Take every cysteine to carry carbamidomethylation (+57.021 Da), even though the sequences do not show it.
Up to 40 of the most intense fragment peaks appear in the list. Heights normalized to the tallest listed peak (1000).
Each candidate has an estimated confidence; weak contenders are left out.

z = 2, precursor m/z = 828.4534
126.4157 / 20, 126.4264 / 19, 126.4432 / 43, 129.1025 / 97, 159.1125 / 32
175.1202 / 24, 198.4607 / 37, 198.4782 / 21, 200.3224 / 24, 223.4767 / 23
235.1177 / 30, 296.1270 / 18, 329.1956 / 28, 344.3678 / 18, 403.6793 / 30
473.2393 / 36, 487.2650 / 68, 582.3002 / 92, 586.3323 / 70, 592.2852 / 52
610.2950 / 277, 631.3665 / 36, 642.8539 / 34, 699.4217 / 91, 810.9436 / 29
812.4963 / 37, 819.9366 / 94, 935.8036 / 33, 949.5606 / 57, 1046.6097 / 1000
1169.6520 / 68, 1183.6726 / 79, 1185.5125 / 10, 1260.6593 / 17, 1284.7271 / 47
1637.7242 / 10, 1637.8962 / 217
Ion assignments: 175.1202: y1 +R, 329.1956: y3 +PG, 487.2650: y5 +GT, 586.3323: y6 +V, 699.4217: y7 +I, 812.4963: y8 +I, 949.5606: y9 +H, 1046.6097: y10 +P, 1183.6726: y11 +H, 1284.7271: y12 +T, 642.8539: y12²⁺, 473.2393: b4, 610.2950: b5 +H, 1169.6520: b10, 592.2852: b5-H2O, 582.3002: a5, 819.9366: parent-NH3²⁺, 235.1177: HP internal
Proposed peptides: {"NKETHPHIIVGTPGR": "near certain"}
Molecular formula: C72H118N24O21 | Mass error: +1.2 ppm | Share of listed intensity explained: 75% | Cleavages seen: 10 of 14 | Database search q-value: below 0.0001 | Taxon: Sordaria macrospora | Measured neutral mass: 1654.892 Da | Order not shown by the fragments: N1-E3, G11-T12, P13-G14

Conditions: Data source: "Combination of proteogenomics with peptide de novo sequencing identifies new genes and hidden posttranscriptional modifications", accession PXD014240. Sample origin: Sordaria macrospora. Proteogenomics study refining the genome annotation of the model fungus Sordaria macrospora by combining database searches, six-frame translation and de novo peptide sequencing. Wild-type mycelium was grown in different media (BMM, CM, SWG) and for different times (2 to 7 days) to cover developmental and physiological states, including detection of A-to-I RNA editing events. Sample conditions: strain: R19027 (wild type); genotype: wild type; genome: PRJNA391581; material: mycelium; time: 7 days; medium: BMM liquid medium; method: trypsin digestion, pH 8. The digestion used trypsin.